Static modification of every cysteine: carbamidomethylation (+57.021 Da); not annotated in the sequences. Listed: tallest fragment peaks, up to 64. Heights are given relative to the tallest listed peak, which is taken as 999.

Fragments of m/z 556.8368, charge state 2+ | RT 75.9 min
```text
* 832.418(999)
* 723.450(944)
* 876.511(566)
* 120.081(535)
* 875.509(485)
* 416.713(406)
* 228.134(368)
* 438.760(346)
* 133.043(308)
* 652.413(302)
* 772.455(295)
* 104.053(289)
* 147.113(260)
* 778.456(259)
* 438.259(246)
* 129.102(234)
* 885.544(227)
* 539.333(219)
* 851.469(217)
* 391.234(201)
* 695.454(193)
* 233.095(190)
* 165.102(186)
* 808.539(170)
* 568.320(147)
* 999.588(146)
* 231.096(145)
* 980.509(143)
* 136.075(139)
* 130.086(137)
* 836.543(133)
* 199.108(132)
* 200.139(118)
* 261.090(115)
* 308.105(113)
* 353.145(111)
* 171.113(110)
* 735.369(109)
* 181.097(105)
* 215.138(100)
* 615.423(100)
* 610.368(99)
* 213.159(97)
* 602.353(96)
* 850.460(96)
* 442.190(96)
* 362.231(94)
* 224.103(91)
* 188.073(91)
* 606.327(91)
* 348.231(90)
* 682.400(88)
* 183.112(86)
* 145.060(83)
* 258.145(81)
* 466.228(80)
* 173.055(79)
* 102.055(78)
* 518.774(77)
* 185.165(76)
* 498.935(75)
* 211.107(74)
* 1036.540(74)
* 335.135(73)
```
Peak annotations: {"102.055": "Imm-E", "129.102": "y1-H2O", "130.086": "y1-NH3", "147.113": "y1", "200.139": "a2", "211.107": "b2-NH3", "228.134": "b2", "258.145": "y2-H2O", "602.353": "y5", "772.455": "y7", "885.544": "y8", "999.588": "y9"}
Rank 1: INLGLNIVEK
Certainty: 90%
Competing matches: n/a
Modified residues: none
Precursor mass error: -1.0 ppm
Bond coverage: 5 of 9
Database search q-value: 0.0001
Protein match: 4-diphosphocytidyl-2-C-methyl-D-erythritol kinase (ispE, A0A6N2SG14)
Location: 9-18
Species: Bacteroides intestinalis
Probable second peptide in the scan: SRVPVLAIPENTPFK/3 at m/z 556.65, with y3 391.234, b5 539.333, y5 606.327, b6 652.413, b7 723.450, y6 735.369, y7 832.418

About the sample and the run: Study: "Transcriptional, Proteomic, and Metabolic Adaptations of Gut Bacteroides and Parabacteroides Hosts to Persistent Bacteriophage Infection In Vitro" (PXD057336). Digestion of the proteins employed trypsin. Instrument: Orbitrap Exploris 480; fragmentation: HCD.